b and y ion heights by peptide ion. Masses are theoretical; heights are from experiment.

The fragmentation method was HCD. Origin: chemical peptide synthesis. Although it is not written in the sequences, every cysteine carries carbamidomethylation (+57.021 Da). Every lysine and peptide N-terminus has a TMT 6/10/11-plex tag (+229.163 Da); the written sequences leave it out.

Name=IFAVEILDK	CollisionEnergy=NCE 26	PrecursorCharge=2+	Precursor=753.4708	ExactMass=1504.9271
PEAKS
{343.254, 53} <b1>; {376.276, 100} <y1>
{490.323, 23} <b2>; {491.303, 21} <y2>
{561.360, 30} <b3>; {604.387, 23} <y3>
{660.428, 32} <b4>; {717.471, 26} <y4>
{789.471, 27} <b5>; {846.513, 29} <y5>
{902.555, 27} <b6>; {945.582, 22} <y6>
{1015.639, 14} <b7>; {1016.619, 20} <y7>
{1130.666, 81} <b8>; {1163.687, 48} <y8>

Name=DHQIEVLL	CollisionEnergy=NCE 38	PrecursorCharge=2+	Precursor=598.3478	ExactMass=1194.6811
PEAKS
{132.102, 1} <y1>; {245.186, 7} <y2>
{345.197, 5} <b1>; {362.203, 35} <b4^2>
{426.724, 100} <b5^2>; {476.258, 8} <b6^2>
{482.256, 23} <b2>; {610.315, 21} <b3>
{723.399, 6} <b4>; {852.441, 13} <b5>
{951.510, 3} <b6>

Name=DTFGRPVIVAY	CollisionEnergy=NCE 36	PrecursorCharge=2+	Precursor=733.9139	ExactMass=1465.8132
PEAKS
{182.081, 31} <y1>; {253.118, 21} <y2>
{345.197, 44} <b1>; {403.722, 32} <b5^2>
{446.245, 22} <b2>; {452.248, 8} <b6^2>
{501.782, 36} <b7^2>; {558.324, 65} <b8^2>
{593.313, 35} <b3>; {607.858, 75} <b9^2>
{643.377, 60} <b10^2>; {650.335, 22} <b4>
{661.392, 8} <y6>; {806.436, 14} <b5>
{817.493, 6} <y7>; {874.515, 14} <y8>
{1002.557, 10} <b7>; {1021.583, 22} <y9>
{1115.641, 15} <b8>; {1122.631, 100} <y10>
{1214.709, 7} <b9>

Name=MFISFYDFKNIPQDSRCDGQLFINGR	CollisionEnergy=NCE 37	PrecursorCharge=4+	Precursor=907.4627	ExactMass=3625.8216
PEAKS
{175.119, 12} <y1>; {232.140, 4} <y2>
{346.183, 8} <y3>; {361.211, 24} <b1>
{459.267, 8} <y4>; {508.279, 24} <b2>
{606.336, 12} <y5>; {621.363, 16} <b3>
{708.395, 12} <b4>; {711.849, 100} <y12^2>
{719.420, 8} <y6>; {819.444, 8} <b9^2>
{832.099, 32} <y19^3>; {847.478, 4} <y7>
{855.464, 8} <b5>; {876.465, 28} <b10^2>
{881.918, 16} <y15^2>; {904.500, 44} <y8>
{933.007, 16} <b11^2>; {938.460, 4} <y16^2>
{995.482, 4} <y17^2>; {1018.527, 4} <b6>
{1019.527, 8} <y9>; {1089.547, 4} <y25^3>
{1103.076, 20} <b14^2>; {1133.554, 32} <b7>
{1179.557, 8} <y10>

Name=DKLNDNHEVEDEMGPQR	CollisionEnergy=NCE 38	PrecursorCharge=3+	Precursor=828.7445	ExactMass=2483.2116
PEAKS
{175.119, 86} <y1>; {345.197, 68} <b1>
{351.731, 13} <b2^2>; {400.230, 20} <y3>
{408.273, 7} <b3^2>; {457.252, 37} <y4>
{465.295, 16} <b4^2>; {522.808, 100} <b5^2>
{579.830, 51} <b6^2>; {588.292, 55} <y5>
{648.359, 22} <b7^2>; {702.455, 17} <b2>
{712.880, 25} <b8^2>; {717.335, 74} <y6>
{815.539, 5} <b3>; {832.362, 27} <y7>
{884.449, 6} <b11^2>; {929.582, 9} <b4>
{961.404, 22} <y8>; {1044.609, 33} <b5>
{1060.473, 35} <y9>; {1158.652, 25} <b6>
{1189.515, 19} <y10>; {1326.574, 6} <y11>
{1440.617, 9} <y12>

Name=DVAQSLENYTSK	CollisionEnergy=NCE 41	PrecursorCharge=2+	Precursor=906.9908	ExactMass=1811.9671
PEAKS
{345.197, 100} <b1>; {376.276, 23} <y1>
{444.266, 44} <b2>; {463.308, 21} <y2>
{515.303, 38} <b3>; {564.355, 17} <y3>
{643.361, 34} <b4>; {727.419, 8} <y4>
{730.393, 26} <b5>; {841.462, 9} <y5>
{843.477, 7} <b6>; {970.504, 5} <y6>
{972.520, 10} <b7>; {1083.588, 2} <y7>
{1086.563, 7} <b8>; {1170.620, 4} <y8>
{1249.626, 1} <b9>; {1369.716, 1} <y10>

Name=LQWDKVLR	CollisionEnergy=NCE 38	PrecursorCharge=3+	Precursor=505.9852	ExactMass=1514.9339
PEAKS
{175.119, 100} <y1>; {343.254, 29} <b1>
{372.768, 93} <y4^2>; {430.282, 7} <y5^2>
{471.313, 36} <b2>; {523.321, 7} <y6^2>
{565.342, 100} <b5^2>; {587.351, 29} <y7^2>
{614.876, 64} <b6^2>; {671.418, 50} <b7^2>
{772.419, 50} <b4>

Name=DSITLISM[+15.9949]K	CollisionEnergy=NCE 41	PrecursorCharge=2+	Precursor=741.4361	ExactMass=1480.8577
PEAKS
{345.197, 54} <b1>; {362.217, 3} <y4^2>
{376.276, 25} <y1>; {432.229, 62} <b2>
{545.313, 50} <b3>; {610.343, 6} <y3>
{646.361, 93} <b4>; {723.427, 4} <y4>
{759.445, 100} <b5>; {872.529, 57} <b6>
{959.561, 20} <b7>

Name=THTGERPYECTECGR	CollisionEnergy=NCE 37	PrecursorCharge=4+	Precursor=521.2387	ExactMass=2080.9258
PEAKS
{175.119, 19} <y1>; {232.140, 26} <y2>
{234.642, 31} <b2^2>; {285.166, 11} <b3^2>
{331.218, 36} <b1>; {336.852, 3} <b7^3>
{391.207, 7} <b8^3>; {391.650, 4} <y6^2>
{392.171, 100} <y3>; {434.221, 16} <b9^3>
{456.248, 13} <b6^2>; {468.277, 42} <b2>
{505.210, 6} <y12^3>; {521.214, 76} <y4>
{586.307, 22} <b8^2>; {622.261, 66} <y5>
{650.828, 68} <b9^2>; {664.280, 10} <y10^2>
{728.801, 9} <y11^2>; {730.843, 14} <b10^2>
{757.312, 69} <y12^2>; {781.367, 6} <b11^2>
{782.292, 33} <y6>; {807.835, 45} <y13^2>
{911.335, 8} <y7>; {1171.451, 20} <y9>

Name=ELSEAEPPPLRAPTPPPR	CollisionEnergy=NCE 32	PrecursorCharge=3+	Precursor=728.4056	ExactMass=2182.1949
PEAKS
{175.119, 4} <y1>; {359.213, 6} <b1>
{466.277, 3} <y4>; {472.297, 3} <b2>
{551.330, 1} <y10^2>; {559.329, 2} <b3>
{599.856, 3} <y11^2>; {648.383, 100} <y12^2>
{664.378, 3} <y6>; {688.371, 8} <b4>
{712.904, 1} <y13^2>; {724.901, 3} <b11^2>
{735.415, 3} <y7>; {748.423, 6} <y14^2>
{759.409, 10} <b5>; {760.420, 4} <b12^2>
{812.944, 2} <y15^2>; {856.460, 5} <y16^2>
{859.470, 10} <b14^2>; {888.451, 50} <b6>
{913.002, 6} <y17^2>; {1005.049, 2} <b17^2>

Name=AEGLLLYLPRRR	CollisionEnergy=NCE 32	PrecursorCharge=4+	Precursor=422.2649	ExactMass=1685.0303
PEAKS
{175.119, 20} <y1>; {292.691, 5} <y4^2>
{301.207, 8} <b1>; {325.207, 4} <y7^3>
{349.233, 10} <y5^2>; {362.901, 1} <y8^3>
{430.250, 19} <b2>; {430.764, 84} <y6^2>
{487.306, 100} <y7^2>; {543.848, 62} <y8^2>
{600.355, 76} <b4>; {693.422, 1} <y11^2>
{713.440, 15} <b5>

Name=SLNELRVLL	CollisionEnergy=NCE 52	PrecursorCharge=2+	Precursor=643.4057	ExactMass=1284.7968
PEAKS
{132.102, 7} <y1>; {245.186, 10} <y2>
{317.202, 98} <b1>; {344.254, 2} <y3>
{430.286, 65} <b2>; {471.782, 5} <b6^2>
{500.355, 26} <y4>; {544.329, 100} <b3>
{613.440, 15} <y5>; {673.372, 87} <b4>
{786.456, 14} <b5>; {856.525, 6} <y7>
{969.609, 2} <y8>